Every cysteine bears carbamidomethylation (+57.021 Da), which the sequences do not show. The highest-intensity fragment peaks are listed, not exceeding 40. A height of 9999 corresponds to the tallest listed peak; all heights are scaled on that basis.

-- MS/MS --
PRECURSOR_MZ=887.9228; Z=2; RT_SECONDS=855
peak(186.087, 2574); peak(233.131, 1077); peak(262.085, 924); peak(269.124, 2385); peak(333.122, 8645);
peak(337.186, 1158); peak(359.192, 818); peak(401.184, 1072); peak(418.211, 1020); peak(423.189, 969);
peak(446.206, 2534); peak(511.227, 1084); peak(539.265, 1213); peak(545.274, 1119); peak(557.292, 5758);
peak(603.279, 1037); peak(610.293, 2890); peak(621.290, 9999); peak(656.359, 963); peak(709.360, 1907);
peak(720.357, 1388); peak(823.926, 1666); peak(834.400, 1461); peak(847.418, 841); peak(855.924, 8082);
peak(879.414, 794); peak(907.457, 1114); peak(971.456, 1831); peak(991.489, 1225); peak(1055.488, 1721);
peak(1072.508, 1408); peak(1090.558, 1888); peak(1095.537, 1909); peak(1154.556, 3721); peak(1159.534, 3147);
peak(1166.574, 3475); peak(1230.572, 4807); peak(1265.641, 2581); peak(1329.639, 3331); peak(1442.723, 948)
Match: ANM[+15.9949]IVASTHNVPTM[+15.9949]EK
Chance of being right: 99%
Other candidates: none close
Chemical formula: C73H123N21O26S2 | Calculated monoisotopic mass: 1773.8390 Da | Precursor error: -4.5 ppm | Residues whose order the peaks leave open: A1-N2, P12-T13, M14-K16
Fragment matches:
* 186.087 = b2
* 262.085 = NM[+15.9949] internal
* 269.124 = b3-CH4SO
* 333.122 = b3
* 359.192 = y3-CH4SO
* 418.211 = a4
* 423.189 = y3
* 446.206 = b4
* 545.274 = b5
* 557.292 = y5-CH4SO
* 603.279 = y5-H2O
* 621.290 = y5
* 656.359 = y6-CH4SO
* 720.357 = y6
* 834.400 = y7
* 855.924 = p-CH4SO^2
* 879.414 = p-NH3^2
* 907.457 = y8-CH4SO
* 971.456 = y8
* 991.489 = b10-CH4SO
* 1055.488 = b10
* 1072.508 = y9
* 1090.558 = b11-CH4SO
* 1095.537 = y10-CH4SO
* 1154.556 = b11
* 1159.534 = y10
* 1166.574 = y11-CH4SO
* 1230.572 = y11
* 1265.641 = y12-CH4SO
* 1329.639 = y12
* 1442.723 = y13

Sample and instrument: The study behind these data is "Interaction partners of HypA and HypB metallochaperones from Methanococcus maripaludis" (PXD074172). organism=Methanococcus maripaludis. Experimental condition: material: Strep-Tactin affinity-purified protein complexes. The enzyme used for digestion was trypsin. The measurements were made on Orbitrap Fusion Lumos.